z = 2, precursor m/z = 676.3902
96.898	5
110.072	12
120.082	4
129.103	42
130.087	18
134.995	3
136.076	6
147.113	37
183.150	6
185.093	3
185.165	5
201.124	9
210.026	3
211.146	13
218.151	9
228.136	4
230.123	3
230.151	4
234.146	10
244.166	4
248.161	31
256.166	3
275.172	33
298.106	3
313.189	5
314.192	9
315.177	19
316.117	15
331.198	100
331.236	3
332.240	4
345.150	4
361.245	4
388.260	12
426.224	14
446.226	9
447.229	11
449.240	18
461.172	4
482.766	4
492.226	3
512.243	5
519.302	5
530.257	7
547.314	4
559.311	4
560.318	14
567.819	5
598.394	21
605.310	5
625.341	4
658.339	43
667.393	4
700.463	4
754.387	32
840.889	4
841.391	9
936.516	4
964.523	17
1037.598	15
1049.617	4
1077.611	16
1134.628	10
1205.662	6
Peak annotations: y1 +K = 147.113, y2 +A = 218.151, y3 +G = 275.172, y4 +L = 388.260, y6 +PL = 598.394, y11 = 1037.598, y11²⁺ = 519.302, b3 +ASR = 315.177, b7 = 625.341, b8 +E = 754.387, b9²⁺ +P = 426.224, b10 +L = 964.523, b10²⁺ = 482.766, b11 +L = 1077.611, b12 +G = 1134.628, b12²⁺ = 567.819, b13 +A = 1205.662, y1-H2O = 129.103, y1-NH3 = 130.087, y2-NH3 = 201.124, b12-NH3²⁺ = 559.311, a11 = 1049.617, precursor-H2O²⁺ = 667.393
Peptide matches:
1) ASRPAAAEPLLGAK, confident
Chemical formula: C59H102N18O18
Intensity explained: 45%
Protein's organism: Mus musculus
Precursor neutral mass: 1350.766 Da

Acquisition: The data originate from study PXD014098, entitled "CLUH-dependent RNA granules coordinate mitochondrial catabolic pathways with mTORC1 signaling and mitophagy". The sample derives from Mus musculus. Experimental condition: material: primary hepatocytes; genotype: liver-specific Cluh knockout. Enzyme: trypsin. Peptides were fragmented with HCD and the spectra were recorded on Q Exactive.